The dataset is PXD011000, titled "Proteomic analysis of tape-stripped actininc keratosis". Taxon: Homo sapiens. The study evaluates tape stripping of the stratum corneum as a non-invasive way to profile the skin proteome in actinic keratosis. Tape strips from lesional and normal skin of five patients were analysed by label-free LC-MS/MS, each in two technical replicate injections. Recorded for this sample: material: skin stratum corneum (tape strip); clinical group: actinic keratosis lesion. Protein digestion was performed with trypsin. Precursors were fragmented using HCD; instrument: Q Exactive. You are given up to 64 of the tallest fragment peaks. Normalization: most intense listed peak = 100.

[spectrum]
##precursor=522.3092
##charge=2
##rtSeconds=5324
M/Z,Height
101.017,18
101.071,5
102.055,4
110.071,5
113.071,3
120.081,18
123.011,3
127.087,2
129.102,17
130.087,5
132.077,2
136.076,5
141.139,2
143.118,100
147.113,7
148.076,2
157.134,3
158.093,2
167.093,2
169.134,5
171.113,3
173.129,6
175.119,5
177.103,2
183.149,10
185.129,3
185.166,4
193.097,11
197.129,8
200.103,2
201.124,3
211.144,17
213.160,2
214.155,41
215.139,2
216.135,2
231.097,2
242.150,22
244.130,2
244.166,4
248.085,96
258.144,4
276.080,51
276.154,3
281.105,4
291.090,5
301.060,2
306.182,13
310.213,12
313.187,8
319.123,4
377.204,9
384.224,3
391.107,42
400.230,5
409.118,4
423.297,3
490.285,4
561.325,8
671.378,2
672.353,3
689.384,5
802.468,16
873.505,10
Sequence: (cam)-LALQALTEK
Assignment confidence: good
Also possible: none
Modifications: carbamidomethylation on the N-terminus; Chemical formula: C46H82N12O15; Theoretical neutral mass: 1042.6023 Da; Matched intensity: 41%; Source protein: Cytoskeleton-associated protein 4 (CKAP4, Q07065); Location: 347-355; Organism: Homo sapiens
Peak assignments:
101.071 → immonium Q
102.055 → immonium E
129.102 → y1-H2O
130.087 → y1-NH3
143.118 → a1
147.113 → y1
171.113 → b1
214.155 → a2
242.150 → b2
258.144 → y2-H2O
276.154 → y2
313.187 → internal ALQ
377.204 → y3
384.224 → internal ALQA
490.285 → y4
561.325 → y5
671.378 → y6-H2O
672.353 → y6-NH3
689.384 → y6
802.468 → y7
873.505 → y8